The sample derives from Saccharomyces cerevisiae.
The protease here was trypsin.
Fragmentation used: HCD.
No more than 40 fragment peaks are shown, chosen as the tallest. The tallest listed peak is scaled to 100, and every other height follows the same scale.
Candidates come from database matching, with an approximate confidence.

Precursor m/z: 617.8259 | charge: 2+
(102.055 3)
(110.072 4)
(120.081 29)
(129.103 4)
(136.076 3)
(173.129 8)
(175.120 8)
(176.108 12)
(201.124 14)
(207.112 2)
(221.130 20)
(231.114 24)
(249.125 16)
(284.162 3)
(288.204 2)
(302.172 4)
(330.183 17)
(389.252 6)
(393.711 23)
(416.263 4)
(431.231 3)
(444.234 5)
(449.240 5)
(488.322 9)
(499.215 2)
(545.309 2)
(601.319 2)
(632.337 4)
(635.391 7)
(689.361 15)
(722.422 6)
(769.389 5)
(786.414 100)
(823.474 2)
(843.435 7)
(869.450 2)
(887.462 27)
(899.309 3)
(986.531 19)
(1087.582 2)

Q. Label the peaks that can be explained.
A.
102.055 Imm-E
120.081 Imm-F
173.129 int(TV-CO)
175.120 y1
201.124 int(TV)
221.130 a2
231.114 b2-H2O
249.125 b2
284.162 int(TVT-H2O)
288.204 y2
302.172 int(TVT)
330.183 b3-H2O
393.711 y7(2+)
416.263 y3
431.231 b4-H2O
444.234 y8(2+)
449.240 b4
499.215 int(PGSEQ)
545.309 y4
632.337 y5
689.361 y6
769.389 y7-NH3
786.414 y7
869.450 y8-H2O
887.462 y8
986.531 y9
1087.582 y10

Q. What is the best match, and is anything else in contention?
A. FTVTPGSEQIR
Estimated confidence: secure

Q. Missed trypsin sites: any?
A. The peptide contains none.

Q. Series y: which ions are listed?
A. y1, y2, y3, y4, y5, y6, y7, y8, y9 and y10.